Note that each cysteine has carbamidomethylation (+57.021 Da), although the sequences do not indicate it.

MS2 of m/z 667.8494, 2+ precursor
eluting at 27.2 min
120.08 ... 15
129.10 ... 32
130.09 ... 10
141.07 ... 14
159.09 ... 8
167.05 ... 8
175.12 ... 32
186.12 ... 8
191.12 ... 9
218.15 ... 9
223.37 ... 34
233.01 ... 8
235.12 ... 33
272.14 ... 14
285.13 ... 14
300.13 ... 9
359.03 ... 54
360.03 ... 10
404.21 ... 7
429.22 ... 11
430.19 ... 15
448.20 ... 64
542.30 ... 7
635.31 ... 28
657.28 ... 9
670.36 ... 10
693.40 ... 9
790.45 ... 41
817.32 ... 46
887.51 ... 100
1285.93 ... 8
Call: YFHPPPHLQAK (good)
Mods: none; Formula: C65H91N17O14; Theoretical neutral mass: 1333.6931 Da; Share of listed intensity explained: 46%; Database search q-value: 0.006; From protein: Muscleblind-like protein 3 (Mbnl3, Q8R003); Precursor neutral mass: 1333.684 Da
Interpreted peaks:
  120.08 F immonium
  129.10 y1-H2O
  130.09 y1-NH3
  218.15 y2
  430.19 b3-H2O
  448.20 b3
  542.30 internal PPPHL
  670.36 internal PPPHLQ
  693.40 y6
  790.45 y7
  887.51 y8

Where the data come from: Species sampled: Mus musculus. Recorded for this sample: material: male germ cells; fraction: fraction 5. Digestion was done with trypsin. MS instrument: Q Exactive HF | fragmentation: HCD.